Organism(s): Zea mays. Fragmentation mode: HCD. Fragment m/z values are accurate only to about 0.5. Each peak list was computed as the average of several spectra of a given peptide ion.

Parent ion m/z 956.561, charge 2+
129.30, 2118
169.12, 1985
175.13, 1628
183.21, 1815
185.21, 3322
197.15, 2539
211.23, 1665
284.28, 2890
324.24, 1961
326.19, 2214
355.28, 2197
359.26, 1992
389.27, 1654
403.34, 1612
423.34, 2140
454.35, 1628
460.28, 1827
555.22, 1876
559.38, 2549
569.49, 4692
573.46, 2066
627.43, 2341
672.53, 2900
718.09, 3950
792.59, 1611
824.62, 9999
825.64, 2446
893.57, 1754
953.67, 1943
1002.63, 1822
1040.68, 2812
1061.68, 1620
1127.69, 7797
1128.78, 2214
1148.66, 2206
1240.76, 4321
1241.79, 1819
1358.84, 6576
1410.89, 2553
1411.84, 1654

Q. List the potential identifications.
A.
1. LAVAFGLISSEPGTPILVK - 99%

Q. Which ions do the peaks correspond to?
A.
359.26,y3 +LVK
569.49,y5 +PI
824.62,y8 +PGT
953.67,y9 +E
1040.68,y10 +S
1127.69,y11 +S
1240.76,y12 +I
1410.89,y14 +GL
185.21,b2 +LA
284.28,b3 +V
355.28,b4 +A
559.38,b6 +FG
672.53,b7 +L
454.35,y4-H2O
825.64,y8 M+1
1128.78,y11 M+1
1241.79,y12 M+1
1411.84,y14 M+1

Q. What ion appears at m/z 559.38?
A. What appears at m/z 559.38 is b6, namely the first 6 residues (LAVAFG), charge 1+.

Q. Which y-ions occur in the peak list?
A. y3, y5, y8, y9, y10, y11, y12 and y14.

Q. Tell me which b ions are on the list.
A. b2, b3, b4, b6 and b7.

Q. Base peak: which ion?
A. The identity of the m/z 824.62 peak is y8: the last 8 residues (PGTPILVK), charge 1+.